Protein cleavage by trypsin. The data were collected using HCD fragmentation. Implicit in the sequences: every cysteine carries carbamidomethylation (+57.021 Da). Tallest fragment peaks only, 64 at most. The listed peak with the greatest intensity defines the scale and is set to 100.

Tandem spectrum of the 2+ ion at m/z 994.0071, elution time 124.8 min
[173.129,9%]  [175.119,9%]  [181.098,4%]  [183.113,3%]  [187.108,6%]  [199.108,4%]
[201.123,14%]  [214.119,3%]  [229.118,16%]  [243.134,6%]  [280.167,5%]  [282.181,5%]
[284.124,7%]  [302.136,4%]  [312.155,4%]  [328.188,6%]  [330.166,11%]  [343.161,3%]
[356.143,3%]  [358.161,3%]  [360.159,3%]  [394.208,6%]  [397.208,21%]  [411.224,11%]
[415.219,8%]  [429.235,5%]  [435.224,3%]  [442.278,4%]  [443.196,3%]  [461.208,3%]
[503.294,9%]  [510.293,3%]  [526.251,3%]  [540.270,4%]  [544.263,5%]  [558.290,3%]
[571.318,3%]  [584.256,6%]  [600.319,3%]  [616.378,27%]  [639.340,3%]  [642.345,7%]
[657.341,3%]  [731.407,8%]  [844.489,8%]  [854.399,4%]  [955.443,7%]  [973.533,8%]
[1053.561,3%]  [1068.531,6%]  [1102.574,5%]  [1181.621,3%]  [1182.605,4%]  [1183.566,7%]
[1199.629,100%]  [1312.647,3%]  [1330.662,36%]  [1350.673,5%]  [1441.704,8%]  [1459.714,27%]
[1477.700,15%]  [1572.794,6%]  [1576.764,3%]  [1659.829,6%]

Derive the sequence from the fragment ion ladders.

The precursor sits at m/z 994.0071 with charge 2+, so the neutral mass is 1986.000 Da.

y series, reading in from the C-terminus, initial value water plus a proton (19.018):
y1 175.119: +156.101 = R
y(n) 503.294: +328.175 = an unassigned stretch
y(n) 616.378: +113.084 = L/I
y(n) 731.407: +115.029 = D
y(n) 844.489: +113.082 = L/I
y(n) 973.533: +129.044 = E
y(n) 1102.574: +129.041 = E
y(n) 1199.629: +97.055 = P
y(n) 1330.662: +131.033 = M
y(n) 1459.714: +129.052 = E
y(n) 1572.794: +113.080 = L/I
y(n) 1659.829: +87.035 = S
Step from the last y ion to MH+: 327.18 = an unassigned stretch

b series read N-terminus first; origin at a proton (1.007):
b2 229.118: +228.111 = a gap that may be D + L/I, or E + V, or M + P (this step gives no order)
b3 328.188: +99.070 = V
b4 415.219: +87.031 = S
b6 657.341: +242.122 = a gap that may be E + L/I, or K + N (this step gives no order)

So far the sequence reads (228.111 Da)VSLEMPEELDL(328.175 Da)R, with masses in place of the unread parts. Each L may be isoleucine.

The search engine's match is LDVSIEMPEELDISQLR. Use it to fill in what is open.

228.111 Da is LD, whose residues add up to 228.111.
328.175 Da is SQL, whose residues add up to 328.175.
The peptide's calculated mass is 1985.998 Da.

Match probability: 0.99
Ion assignments:
175.119  y1
187.108  internal VS
201.123  a2
229.118  b2
243.134  internal IE
284.124  internal DVS-H2O
302.136  internal DVS
312.155  internal SIE-H2O
328.188  b3
330.166  internal SIE
356.143  internal PEE
358.161  internal ELD
397.208  b4-H2O
415.219  b4
429.235  internal VSIE
461.208  internal SIEM
503.294  y4
510.293  b5-H2O
584.256  internal PEELD
600.319  y10(2+)
616.378  y5
639.340  b6-H2O
657.341  b6
731.407  y6
844.489  y7
973.533  y8
1102.574  y9
1181.621  y10-H2O
1182.605  y10-NH3
1199.629  y10
1312.647  y11-H2O
1330.662  y11
1441.704  y12-H2O
1459.714  y12
1572.794  y13
1659.829  y14